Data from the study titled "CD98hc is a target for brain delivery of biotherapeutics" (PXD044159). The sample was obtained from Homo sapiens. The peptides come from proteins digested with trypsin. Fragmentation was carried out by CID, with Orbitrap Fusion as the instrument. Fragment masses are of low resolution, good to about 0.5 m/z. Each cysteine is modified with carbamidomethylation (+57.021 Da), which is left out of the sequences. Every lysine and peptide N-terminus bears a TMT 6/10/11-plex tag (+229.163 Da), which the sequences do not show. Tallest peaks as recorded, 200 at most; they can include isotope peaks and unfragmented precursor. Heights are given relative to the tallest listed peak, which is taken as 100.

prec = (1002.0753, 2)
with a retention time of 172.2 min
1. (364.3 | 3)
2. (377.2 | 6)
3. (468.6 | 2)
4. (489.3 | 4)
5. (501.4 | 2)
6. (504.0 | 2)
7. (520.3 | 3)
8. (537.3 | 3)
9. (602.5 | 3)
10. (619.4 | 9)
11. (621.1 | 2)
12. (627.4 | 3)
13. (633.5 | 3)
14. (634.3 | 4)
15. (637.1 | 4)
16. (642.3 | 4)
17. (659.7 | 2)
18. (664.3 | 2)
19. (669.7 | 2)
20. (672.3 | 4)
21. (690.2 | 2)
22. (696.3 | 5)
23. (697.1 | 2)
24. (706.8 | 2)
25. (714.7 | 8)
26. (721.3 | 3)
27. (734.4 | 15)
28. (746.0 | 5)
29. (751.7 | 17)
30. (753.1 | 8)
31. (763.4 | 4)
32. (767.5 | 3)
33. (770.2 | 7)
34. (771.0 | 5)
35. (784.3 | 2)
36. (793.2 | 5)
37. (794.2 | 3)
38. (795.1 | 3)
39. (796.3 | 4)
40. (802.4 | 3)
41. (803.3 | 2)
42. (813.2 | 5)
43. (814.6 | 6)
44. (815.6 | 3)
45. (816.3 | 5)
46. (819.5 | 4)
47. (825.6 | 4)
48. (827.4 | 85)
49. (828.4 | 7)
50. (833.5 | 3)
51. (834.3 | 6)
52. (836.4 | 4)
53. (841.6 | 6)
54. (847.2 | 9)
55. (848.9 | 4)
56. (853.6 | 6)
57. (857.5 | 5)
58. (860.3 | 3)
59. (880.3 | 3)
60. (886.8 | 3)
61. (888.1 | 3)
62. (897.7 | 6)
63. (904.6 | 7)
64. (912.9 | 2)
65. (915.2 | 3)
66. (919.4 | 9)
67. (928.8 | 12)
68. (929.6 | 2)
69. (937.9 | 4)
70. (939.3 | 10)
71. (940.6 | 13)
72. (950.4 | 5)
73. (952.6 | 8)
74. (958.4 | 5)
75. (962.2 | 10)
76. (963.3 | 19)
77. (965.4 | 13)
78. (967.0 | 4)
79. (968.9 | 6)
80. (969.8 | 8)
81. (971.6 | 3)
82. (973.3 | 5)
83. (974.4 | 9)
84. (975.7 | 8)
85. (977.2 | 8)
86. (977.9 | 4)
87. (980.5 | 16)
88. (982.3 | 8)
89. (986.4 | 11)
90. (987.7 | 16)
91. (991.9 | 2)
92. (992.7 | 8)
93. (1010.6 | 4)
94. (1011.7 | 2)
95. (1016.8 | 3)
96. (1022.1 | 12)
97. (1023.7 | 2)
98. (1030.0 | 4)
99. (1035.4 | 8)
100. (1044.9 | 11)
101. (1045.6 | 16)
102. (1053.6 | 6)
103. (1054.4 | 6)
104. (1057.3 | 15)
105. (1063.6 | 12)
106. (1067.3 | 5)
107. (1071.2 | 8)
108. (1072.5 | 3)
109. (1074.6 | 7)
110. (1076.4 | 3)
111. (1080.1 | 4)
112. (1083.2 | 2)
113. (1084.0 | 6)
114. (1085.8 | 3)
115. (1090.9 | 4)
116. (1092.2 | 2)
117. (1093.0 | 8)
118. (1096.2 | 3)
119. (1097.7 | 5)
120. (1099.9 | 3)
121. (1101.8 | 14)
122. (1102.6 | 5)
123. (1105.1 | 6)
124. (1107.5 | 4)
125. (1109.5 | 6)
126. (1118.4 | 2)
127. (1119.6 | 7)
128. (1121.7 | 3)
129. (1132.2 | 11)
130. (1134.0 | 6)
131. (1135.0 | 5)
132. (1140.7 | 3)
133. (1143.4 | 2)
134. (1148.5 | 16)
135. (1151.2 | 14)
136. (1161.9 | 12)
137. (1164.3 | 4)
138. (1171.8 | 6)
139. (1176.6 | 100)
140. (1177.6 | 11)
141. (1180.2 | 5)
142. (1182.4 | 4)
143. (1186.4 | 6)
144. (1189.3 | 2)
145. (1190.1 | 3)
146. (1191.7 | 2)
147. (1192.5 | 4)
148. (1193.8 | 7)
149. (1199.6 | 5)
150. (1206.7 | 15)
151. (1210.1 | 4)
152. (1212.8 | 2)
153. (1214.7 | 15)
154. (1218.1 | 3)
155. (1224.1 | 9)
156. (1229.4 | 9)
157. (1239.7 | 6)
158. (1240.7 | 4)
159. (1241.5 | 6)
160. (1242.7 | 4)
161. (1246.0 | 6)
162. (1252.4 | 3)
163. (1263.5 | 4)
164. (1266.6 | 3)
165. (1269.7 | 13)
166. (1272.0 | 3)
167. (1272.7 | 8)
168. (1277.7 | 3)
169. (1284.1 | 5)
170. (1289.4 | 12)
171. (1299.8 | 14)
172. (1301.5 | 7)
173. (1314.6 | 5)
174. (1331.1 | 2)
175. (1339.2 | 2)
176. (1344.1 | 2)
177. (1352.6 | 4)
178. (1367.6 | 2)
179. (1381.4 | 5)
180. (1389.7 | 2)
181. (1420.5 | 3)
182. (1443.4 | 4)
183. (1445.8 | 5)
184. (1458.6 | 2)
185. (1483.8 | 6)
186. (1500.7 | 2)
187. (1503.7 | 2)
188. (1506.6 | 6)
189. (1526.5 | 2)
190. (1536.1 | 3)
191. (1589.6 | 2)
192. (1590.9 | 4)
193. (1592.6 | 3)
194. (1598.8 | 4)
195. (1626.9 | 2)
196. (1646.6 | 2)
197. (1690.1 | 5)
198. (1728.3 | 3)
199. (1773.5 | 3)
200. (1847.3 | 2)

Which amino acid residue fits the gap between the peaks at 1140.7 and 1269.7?
Gap of 129.0 observed, consistent with residue mass 129.0 for glutamate (E).

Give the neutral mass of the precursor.
2002.136 Da; that is (m/z − 1.00728) times 2.

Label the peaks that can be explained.
520.3 -> y3, 827.4 -> y6, 940.6 -> y7, 1140.7 -> y9, 1269.7 -> y10, 1626.9 -> y13, 377.2 -> b1, 619.4 -> b3, 734.4 -> b4, 950.4 -> b6, 1063.6 -> b7, 1176.6 -> b8, 1483.8 -> b11, 828.4 -> y6 isotope, 1177.6 -> b8 isotope

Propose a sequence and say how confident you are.
- FLEDESLLPPLGSK (almost certain, 99%)

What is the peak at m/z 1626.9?
The peak at m/z 1626.9 is assigned to y13, which represents the last 13 residues (LEDESLLPPLGSK), charge 1+.

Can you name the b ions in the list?
b1, b3, b4, b6, b7, b8 and b11.

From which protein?
Phospholipase D2 (PLD2, O14939), residues 910 to 923.